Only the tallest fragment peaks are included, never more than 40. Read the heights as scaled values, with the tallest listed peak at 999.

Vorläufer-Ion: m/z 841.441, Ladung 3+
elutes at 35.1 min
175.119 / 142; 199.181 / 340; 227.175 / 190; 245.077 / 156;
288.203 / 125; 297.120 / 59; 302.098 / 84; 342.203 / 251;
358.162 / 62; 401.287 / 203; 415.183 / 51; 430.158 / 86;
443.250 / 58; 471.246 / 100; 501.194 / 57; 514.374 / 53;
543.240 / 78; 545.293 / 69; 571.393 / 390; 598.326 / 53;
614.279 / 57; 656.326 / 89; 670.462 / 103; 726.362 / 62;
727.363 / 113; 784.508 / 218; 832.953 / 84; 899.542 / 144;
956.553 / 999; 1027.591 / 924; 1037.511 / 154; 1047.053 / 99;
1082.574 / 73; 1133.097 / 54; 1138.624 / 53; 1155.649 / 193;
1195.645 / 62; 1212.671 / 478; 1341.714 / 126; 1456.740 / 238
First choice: SGLTAGDVLMKLNGKPVDGMYSIR - strong, 90%
Mods: none; Chemical formula: C109H184N30O34S2; Theoretical neutral mass: 2521.3033 Da; Intensity explained: 11%; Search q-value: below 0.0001; Protein match: PDZ/DHR/GLGF domain protein (Amuc_0175, B2ULX5); Residues: 202-225; Taxon: Akkermansia muciniphila
Annotated peaks: y1 +R (175.119) | y2 +I (288.203) | y6 (726.362) | y9 +PVD (1037.511) | y19++ (1047.053) | y20++ +A (1082.574) | y21++ +T (1133.097) | b17-NH3++ (832.953)
Probably mixed in: LLDEGQAGDNVGLLLR [z=2] - b2 (227.175) | b3 (342.203) | y3 (401.287) | b4 (471.246) | y4 (514.374) | y5 (571.393) | b6 (656.326) | y6 (670.462) | b7 (727.363) | y7 (784.508) | y9 (956.553) | y10 (1027.591) | y11 (1155.649) | y12 (1212.671) | y13 (1341.714) | y14 (1456.740)

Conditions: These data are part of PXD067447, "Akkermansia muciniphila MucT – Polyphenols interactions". Taxon: Akkermansia muciniphila ATCC BAA-835. Sample details: strain: MucT (ATCC BAA-835); material: cells; medium: basal medium; treatment: vehicle control; time: 21 h. The protease used was trypsin. The peptide ions were fragmented by HCD; the mass spectrometer was Orbitrap Exploris 480.